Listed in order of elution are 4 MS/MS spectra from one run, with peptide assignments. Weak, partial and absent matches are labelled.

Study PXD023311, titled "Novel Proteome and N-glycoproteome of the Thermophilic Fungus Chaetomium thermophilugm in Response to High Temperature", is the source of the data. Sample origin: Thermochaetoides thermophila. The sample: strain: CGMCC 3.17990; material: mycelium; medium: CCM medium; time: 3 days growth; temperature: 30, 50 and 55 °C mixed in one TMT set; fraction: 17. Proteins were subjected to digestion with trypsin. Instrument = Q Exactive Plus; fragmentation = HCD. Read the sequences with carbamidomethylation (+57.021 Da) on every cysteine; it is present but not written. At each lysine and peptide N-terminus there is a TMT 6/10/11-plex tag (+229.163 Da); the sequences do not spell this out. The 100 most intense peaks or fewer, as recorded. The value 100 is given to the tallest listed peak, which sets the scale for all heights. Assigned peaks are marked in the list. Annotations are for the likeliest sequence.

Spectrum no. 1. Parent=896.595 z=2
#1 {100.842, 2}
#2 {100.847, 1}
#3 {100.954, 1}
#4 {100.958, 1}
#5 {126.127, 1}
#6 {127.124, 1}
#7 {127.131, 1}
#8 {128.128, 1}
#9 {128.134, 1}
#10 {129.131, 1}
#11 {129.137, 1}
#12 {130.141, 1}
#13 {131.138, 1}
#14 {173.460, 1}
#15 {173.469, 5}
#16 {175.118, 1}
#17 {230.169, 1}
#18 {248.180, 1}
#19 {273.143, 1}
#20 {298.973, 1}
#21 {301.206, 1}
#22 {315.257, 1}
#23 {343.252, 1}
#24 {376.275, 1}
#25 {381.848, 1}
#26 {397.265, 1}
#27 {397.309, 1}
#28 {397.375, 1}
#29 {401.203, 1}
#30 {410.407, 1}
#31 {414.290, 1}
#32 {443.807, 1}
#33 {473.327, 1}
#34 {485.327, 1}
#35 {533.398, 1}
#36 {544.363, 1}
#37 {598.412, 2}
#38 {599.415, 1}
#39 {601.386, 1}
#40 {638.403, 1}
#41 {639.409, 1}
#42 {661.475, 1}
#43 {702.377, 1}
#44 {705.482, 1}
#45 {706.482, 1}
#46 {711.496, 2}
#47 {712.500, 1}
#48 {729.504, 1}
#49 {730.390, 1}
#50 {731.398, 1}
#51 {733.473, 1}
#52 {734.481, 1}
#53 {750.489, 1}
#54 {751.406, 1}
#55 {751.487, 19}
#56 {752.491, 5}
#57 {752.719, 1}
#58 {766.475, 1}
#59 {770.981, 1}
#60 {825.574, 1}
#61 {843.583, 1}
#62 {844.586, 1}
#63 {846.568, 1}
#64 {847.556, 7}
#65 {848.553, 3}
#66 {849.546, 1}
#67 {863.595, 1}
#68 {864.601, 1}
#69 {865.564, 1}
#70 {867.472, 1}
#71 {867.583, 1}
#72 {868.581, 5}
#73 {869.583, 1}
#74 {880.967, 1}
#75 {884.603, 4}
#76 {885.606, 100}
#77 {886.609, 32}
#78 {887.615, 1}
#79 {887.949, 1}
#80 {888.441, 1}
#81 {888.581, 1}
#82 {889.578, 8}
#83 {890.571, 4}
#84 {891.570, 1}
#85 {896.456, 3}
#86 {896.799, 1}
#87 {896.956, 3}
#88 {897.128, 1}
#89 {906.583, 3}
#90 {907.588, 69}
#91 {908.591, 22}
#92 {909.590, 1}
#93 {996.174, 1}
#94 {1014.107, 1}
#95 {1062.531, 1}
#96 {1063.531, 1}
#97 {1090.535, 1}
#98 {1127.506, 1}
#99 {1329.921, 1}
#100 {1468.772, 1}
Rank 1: not identified

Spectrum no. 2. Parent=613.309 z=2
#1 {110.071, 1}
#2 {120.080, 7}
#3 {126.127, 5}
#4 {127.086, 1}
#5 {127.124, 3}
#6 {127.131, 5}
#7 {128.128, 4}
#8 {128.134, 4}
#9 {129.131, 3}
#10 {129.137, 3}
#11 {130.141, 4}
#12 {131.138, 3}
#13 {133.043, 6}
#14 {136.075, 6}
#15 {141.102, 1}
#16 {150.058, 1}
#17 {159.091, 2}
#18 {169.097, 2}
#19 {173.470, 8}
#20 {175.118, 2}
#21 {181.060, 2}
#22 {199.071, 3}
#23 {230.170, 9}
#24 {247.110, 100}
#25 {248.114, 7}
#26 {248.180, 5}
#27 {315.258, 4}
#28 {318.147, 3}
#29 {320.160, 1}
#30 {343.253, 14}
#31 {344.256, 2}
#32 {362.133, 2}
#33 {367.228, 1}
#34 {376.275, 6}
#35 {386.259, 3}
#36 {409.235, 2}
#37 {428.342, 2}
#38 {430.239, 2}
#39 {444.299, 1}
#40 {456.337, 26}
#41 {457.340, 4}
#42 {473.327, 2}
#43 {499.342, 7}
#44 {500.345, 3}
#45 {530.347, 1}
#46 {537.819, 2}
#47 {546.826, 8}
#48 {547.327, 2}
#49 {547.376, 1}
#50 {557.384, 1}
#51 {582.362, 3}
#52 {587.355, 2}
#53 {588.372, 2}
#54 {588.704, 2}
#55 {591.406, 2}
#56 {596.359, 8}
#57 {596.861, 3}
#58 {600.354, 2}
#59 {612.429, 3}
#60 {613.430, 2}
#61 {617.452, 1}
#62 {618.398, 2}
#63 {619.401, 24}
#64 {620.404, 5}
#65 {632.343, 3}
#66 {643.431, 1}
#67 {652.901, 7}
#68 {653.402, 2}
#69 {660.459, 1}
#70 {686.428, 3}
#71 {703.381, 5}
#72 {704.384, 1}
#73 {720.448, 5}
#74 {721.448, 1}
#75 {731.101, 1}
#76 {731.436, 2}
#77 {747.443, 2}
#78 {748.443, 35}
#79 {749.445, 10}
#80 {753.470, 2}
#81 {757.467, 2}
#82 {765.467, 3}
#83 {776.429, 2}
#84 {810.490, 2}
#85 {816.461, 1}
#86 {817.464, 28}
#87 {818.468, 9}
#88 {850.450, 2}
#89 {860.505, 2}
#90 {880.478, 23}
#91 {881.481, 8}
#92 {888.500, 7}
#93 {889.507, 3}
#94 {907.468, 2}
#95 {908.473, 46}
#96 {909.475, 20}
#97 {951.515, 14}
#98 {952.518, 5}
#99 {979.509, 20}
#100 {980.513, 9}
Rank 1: unassigned

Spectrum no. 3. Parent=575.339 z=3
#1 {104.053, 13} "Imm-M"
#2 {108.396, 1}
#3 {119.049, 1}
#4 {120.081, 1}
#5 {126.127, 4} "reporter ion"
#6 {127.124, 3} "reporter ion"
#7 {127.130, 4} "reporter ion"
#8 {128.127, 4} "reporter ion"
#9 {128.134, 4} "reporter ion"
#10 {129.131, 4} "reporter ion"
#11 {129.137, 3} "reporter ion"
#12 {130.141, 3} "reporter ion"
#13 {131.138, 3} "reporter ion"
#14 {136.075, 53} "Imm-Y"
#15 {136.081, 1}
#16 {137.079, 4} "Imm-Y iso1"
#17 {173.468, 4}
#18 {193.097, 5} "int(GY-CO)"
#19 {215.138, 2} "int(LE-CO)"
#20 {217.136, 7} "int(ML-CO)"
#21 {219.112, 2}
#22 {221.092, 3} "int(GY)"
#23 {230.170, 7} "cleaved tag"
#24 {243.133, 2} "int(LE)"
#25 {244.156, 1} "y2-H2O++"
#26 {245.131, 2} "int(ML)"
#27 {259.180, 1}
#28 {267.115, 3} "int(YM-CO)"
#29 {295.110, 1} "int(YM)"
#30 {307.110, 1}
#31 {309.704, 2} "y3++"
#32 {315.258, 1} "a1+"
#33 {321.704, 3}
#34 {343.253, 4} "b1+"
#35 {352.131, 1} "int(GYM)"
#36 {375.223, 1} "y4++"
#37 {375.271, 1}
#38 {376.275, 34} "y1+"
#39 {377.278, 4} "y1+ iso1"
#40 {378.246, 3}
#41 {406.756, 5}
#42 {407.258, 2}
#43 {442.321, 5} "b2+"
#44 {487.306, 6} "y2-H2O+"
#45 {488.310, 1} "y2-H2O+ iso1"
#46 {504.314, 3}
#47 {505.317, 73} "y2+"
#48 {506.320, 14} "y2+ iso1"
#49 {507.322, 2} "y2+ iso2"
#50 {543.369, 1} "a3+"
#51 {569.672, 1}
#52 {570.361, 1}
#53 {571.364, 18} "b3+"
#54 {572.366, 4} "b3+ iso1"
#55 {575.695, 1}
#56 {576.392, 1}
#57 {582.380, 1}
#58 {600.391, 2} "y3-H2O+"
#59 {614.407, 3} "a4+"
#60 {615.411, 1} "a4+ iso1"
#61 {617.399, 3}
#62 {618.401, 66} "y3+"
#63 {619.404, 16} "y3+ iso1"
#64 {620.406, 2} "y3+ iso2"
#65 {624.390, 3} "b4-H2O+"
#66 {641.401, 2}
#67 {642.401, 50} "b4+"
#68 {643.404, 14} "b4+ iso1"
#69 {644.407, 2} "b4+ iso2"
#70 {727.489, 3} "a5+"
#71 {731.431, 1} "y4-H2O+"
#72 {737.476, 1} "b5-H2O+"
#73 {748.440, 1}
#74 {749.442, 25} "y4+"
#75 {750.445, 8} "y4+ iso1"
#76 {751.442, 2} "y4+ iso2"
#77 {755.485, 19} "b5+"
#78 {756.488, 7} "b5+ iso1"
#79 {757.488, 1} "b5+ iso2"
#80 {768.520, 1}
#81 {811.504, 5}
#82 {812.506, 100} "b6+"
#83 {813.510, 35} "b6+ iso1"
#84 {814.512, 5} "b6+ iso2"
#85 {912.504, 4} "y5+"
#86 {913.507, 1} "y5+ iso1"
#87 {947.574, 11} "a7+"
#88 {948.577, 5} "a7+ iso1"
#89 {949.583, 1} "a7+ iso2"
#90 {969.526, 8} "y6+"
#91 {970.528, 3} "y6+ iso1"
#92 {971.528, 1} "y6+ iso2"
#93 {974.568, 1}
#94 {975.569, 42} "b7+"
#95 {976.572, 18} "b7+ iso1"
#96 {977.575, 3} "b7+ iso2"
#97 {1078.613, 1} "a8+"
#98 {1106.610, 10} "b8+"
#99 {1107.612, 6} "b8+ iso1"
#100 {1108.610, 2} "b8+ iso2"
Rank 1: LVEAIGYMLEK
Estimated confidence: 0.99
Not ruled out: none found
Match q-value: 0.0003

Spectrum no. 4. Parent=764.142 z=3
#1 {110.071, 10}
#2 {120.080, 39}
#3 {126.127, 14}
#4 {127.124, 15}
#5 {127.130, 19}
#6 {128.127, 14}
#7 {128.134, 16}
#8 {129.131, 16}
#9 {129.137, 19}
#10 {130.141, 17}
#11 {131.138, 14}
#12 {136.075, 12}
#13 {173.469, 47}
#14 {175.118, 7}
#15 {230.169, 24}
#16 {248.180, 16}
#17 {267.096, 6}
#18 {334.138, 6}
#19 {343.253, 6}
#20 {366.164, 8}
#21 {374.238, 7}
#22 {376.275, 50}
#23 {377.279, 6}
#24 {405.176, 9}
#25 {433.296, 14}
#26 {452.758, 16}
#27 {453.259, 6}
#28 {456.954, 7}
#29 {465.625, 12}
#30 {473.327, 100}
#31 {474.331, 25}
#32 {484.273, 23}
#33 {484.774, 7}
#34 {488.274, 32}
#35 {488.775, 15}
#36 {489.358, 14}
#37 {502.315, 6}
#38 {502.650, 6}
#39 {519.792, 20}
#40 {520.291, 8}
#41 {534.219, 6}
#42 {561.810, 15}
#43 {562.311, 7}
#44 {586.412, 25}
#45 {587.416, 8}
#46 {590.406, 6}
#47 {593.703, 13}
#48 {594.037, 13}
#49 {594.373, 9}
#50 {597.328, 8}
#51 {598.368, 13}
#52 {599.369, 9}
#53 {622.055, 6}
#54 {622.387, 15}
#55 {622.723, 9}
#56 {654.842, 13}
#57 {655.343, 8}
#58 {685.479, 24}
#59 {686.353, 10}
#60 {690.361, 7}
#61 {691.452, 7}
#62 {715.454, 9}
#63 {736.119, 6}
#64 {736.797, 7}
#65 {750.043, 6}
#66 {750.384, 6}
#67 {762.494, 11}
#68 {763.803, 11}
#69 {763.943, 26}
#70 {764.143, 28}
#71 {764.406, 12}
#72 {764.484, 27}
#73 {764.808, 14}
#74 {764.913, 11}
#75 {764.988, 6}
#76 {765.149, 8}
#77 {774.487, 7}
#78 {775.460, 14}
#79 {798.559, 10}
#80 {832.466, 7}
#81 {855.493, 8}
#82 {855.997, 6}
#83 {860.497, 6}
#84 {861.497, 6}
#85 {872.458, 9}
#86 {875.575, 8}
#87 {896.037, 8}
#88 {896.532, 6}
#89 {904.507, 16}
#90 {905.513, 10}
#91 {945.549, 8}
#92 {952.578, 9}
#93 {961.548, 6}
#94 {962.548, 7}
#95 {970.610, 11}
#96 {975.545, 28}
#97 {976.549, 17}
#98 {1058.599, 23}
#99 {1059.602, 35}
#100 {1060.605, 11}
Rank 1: unassigned